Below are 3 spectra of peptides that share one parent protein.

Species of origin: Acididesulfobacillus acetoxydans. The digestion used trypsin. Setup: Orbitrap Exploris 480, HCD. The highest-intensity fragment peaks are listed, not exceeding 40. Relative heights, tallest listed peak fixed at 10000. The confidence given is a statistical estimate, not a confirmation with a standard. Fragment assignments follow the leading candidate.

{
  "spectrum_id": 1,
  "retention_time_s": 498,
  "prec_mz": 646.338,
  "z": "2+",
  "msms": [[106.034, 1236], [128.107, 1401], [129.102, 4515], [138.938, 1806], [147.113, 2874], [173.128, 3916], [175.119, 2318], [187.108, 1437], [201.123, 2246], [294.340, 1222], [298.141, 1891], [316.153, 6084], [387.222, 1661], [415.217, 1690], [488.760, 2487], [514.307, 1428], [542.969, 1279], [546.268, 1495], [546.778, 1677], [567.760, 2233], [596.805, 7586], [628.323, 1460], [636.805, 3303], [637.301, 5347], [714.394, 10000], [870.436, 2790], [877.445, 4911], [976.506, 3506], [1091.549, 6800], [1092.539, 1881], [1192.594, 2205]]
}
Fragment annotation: {"714.394": "y6", "596.805": "y10++", "1091.549": "y9", "316.153": "b3", "877.445": "y7", "129.102": "y1-H2O", "173.128": "a2", "976.506": "y8", "147.113": "y1", "488.760": "y8++", "201.123": "b2", "1192.594": "y10", "298.141": "b3-H2O", "415.217": "b4", "387.222": "a4", "546.268": "y9++"}
Potential peptides: {"VTDVYPRANEK": "99%"}

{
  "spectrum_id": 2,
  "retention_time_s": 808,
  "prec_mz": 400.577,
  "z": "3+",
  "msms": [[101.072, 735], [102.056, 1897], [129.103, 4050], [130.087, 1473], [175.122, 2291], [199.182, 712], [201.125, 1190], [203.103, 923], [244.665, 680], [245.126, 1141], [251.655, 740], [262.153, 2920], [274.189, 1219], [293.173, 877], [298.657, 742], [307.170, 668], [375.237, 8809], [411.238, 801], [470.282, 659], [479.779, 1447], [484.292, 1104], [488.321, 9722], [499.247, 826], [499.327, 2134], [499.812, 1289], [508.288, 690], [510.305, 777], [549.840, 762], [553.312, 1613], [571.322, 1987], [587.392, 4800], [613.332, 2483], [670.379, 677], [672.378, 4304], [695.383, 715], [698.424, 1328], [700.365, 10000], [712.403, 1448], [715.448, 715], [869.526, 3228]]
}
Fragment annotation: {"488.321": "y4", "375.237": "y3", "587.392": "y5", "869.526": "y8", "262.153": "y2", "613.332": "b6", "175.122": "y1", "712.403": "b7", "698.424": "y6-NH3", "201.125": "int LS", "245.126": "y2-NH3", "203.103": "b2", "411.238": "int KGPQ", "549.840": "y10++", "298.657": "b6-NH3++", "101.072": "Imm-Q", "715.448": "y6", "695.383": "b7-NH3", "244.665": "y4++", "307.170": "b6++"}
Potential peptides: {"TTKGPQVLLSR": "99%"}

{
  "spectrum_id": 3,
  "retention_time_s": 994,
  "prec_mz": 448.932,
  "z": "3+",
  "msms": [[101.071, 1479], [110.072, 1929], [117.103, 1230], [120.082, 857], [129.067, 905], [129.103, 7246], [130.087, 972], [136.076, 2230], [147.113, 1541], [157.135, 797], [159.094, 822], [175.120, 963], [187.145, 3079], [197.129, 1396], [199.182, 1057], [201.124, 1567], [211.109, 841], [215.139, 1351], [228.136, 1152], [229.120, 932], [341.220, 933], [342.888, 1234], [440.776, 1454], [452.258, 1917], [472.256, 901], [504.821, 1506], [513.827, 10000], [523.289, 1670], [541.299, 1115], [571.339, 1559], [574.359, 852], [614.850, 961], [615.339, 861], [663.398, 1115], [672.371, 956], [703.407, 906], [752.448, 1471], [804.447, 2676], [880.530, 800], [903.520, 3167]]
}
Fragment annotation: {"129.103": "y1-H2O", "903.520": "y8", "804.447": "y7", "452.258": "y8++", "147.113": "y1", "101.071": "Imm-Q", "228.136": "b2", "130.087": "y1-NH3", "614.850": "y11-NH3++", "703.407": "y6", "574.359": "y5", "211.109": "b2-NH3"}
Potential peptides: {"VQTIVTELKGEK": "99%"}

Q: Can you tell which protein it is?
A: Transcription termination/antitermination protein NusA (nusA, A0A8S0X0F1).

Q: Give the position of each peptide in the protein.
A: TTKGPQVLLSR (188-198), VQTIVTELKGEK (258-269), VTDVYPRANEK (292-302).

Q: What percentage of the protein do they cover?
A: They account for 34 of the protein's 636 residues (5%).